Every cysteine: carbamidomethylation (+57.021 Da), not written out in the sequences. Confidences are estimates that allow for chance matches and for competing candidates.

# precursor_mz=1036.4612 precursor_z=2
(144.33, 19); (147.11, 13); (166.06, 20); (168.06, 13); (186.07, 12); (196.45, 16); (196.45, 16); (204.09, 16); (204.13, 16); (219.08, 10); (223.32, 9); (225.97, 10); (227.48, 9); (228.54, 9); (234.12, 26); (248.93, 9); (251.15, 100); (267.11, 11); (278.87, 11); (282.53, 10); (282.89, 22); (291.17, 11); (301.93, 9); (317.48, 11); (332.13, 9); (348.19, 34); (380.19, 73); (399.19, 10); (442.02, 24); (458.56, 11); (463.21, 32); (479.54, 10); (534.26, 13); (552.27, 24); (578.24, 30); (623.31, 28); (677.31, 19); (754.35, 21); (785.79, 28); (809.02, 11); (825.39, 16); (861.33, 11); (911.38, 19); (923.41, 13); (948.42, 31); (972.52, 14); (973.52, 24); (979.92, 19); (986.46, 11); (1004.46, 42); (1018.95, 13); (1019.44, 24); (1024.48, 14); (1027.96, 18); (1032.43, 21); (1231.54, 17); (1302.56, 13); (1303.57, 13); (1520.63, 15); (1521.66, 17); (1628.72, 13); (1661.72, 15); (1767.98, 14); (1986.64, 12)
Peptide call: LHETAAM[Oxidation]AAQHSMVDDGSGK
P(correct): 65%
Runners-up: LHETAAMAAQHSM[Oxidation]VDDGSGK (prob. 30%)
Interpreted peaks (best match):
147.11  y1
204.13  y2
219.08  internal AM[Oxidation]
251.15  b2
267.11  internal HE
291.17  y3
348.19  y4
380.19  b3
463.21  y5
534.26  b5-H2O
552.27  b5
578.24  y6
623.31  b6
677.31  y7
911.38  y18 2+
979.92  y19 2+
1004.46  p-CH4SO 2+
1032.43  y10
1231.54  y12
1302.56  y13
1303.57  y13 13C
1520.63  y15
1628.72  y17-CH4SO

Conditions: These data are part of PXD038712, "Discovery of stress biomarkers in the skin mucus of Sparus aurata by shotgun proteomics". The sample was prepared from Sparus aurata. Experimental condition: material: skin mucus; treatment: hypoxia. Peptides were generated by digestion with trypsin. Instrument = Q Exactive.